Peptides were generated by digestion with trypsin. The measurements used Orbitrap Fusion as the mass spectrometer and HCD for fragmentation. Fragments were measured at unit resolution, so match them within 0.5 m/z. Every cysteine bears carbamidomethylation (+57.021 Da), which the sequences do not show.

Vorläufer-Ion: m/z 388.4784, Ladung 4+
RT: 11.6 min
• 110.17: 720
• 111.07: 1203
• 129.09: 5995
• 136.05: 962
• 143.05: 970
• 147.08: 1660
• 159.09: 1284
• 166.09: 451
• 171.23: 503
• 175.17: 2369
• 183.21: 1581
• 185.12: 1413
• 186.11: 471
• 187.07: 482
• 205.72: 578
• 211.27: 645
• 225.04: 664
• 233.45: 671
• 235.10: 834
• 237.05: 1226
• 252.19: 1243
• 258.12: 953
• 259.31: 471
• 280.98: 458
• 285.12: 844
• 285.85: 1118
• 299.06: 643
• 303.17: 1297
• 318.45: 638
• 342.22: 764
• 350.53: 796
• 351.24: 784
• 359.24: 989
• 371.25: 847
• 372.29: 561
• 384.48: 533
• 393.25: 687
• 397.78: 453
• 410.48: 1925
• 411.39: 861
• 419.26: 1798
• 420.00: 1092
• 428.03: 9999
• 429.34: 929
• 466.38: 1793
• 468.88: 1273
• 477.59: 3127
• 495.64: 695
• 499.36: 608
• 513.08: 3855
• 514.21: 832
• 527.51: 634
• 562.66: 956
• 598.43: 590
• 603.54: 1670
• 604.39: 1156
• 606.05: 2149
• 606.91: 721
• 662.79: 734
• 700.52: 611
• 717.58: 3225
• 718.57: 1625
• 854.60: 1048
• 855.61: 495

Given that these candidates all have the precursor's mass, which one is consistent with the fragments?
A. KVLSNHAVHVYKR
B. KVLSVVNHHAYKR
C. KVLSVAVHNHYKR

The answer is C, KVLSVAVHNHYKR. Matching b and y ions: 11 for A, 13 for B and 20 for C.

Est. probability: 99%
Explained peaks:
428.03 → y6++
513.08 → y8++
717.58 → y5
477.59 → y7++
175.17 → y1
606.05 → y10++
466.38 → y3
603.54 → y4
718.57 → y5 13C
303.17 → y2
285.85 → y6+++
854.60 → y6
359.24 → y5++
136.05 → Imm-Y
562.66 → y9++
110.17 → Imm-H
211.27 → b2-NH3
527.51 → b5
700.52 → y5-NH3
598.43 → b6
171.23 → b3++
855.61 → y6 13C